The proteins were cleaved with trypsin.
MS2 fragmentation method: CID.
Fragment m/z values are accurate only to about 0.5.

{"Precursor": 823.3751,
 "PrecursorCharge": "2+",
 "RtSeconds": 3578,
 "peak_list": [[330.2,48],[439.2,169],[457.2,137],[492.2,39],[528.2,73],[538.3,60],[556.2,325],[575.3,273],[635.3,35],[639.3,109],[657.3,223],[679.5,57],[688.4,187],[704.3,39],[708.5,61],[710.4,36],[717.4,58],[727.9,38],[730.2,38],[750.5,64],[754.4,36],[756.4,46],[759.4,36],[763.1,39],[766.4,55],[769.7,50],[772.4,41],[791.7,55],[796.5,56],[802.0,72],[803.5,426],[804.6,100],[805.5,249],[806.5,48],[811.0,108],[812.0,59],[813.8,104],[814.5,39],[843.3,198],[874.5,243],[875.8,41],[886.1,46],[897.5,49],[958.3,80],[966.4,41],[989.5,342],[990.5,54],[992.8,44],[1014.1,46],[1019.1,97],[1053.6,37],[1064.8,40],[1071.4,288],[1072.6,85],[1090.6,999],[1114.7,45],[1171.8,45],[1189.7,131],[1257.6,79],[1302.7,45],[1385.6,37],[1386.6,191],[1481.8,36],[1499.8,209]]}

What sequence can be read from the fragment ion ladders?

Taking the precursor at m/z 823.3751 with its charge of 2+, we get a neutral mass of 1644.736 Da.

We read the y series from the C-terminus, starting from water plus a proton (19.018):
y? 575.3: +556.3 = a gap that this step does not resolve
y? 688.4: +113.1 = L/I
y? 803.5: +115.1 = D
y? 874.5: +71.0 = A
y? 989.5: +115.0 = D
y? 1090.6: +101.1 = T
y? 1189.7: +99.1 = V
Taking the last y ion from MH+ leaves 456.0 = a gap that this step does not resolve

From the N-terminus, the b series, with one proton (1.007) as its origin:
b? 457.2: +456.2 = a gap that this step does not resolve
b? 556.2: +99.0 = V
b? 657.3: +101.1 = T
b? 772.4: +115.1 = D
b? 843.3: +70.9 = A
b? 958.3: +115.0 = D
b? 1071.4: +113.1 = L/I
b? 1257.6: +186.2 = a gap, perhaps W, or A + D, or E + G, or S + V
b? 1386.6: +129.0 = E
b? 1499.8: +113.2 = L/I
Final b -> MH+ less water: 127.9 = K/Q

The steps fix [gap 456.2]VTDADL[gap 186.2]EL(K/Q), where a mass stands for residues that they leave open. Any L could be I.

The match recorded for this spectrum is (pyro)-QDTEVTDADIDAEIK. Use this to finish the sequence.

The gap of 456.2 is (pyro)-QDTE, calculated 456.149.
The gap of 186.2 is DA, calculated 186.064.
The whole peptide comes to 1644.737 Da, against 1644.736 measured.

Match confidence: high
Annotated peaks: [(575.3, "y5"), (688.4, "y6"), (803.5, "y7"), (874.5, "y8"), (989.5, "y9"), (1090.6, "y10"), (1189.7, "y11"), (710.4, "y13^2+"), (457.2, "b4"), (556.2, "b5"), (657.3, "b6"), (772.4, "b7"), (843.3, "b8"), (958.3, "b9"), (1071.4, "b10"), (1257.6, "b12"), (1386.6, "b13"), (1499.8, "b14"), (1171.8, "y11-H2O"), (439.2, "b4-H2O"), (538.3, "b5-H2O"), (639.3, "b6-H2O"), (754.4, "b7-H2O"), (1053.6, "b10-H2O"), (1481.8, "b14-H2O"), (528.2, "a5"), (814.5, "precursor-H2O^2+"), (804.6, "y7 13C"), (990.5, "y9 13C")]